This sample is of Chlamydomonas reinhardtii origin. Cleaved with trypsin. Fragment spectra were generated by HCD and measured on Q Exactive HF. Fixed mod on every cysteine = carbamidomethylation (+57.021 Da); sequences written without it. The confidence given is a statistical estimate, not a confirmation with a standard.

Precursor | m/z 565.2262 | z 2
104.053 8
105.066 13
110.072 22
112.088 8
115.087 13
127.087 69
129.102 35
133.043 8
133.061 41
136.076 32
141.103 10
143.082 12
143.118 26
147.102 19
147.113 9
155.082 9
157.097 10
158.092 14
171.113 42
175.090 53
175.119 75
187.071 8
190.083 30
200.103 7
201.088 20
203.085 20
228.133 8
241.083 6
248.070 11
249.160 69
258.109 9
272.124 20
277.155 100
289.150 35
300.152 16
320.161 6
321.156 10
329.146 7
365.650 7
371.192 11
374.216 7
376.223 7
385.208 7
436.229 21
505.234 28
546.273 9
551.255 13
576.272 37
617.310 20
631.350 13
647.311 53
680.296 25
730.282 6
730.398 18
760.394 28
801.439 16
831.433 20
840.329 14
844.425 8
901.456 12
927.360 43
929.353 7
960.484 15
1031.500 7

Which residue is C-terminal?
That is arginine (R).

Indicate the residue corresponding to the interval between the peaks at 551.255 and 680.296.
The spacing of 129.041 matches glutamate (E), whose residue mass is 129.043.

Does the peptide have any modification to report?
No, nothing to report.

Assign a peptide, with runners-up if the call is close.
* AMSCEDFNR (prob. 99%)

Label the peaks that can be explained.
175.12 is y1; 436.23 is y3; 551.26 is y4; 680.30 is y5; 840.33 is y6; 927.36 is y7; 203.09 is b2; 158.09 is y1-NH3; 175.09 is a2; 104.05 is M immonium; 112.09 is R-NH3 immonium; 133.04 is C(cam) immonium

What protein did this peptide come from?
Radial spoke protein 11 (PF25, Q27YU3), residues 124 to 132.

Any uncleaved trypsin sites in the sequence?
Missed cleavages: none.

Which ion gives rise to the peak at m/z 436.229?
Peak at m/z 436.229, assigned y3: the last 3 residues (FNR), charge 1+.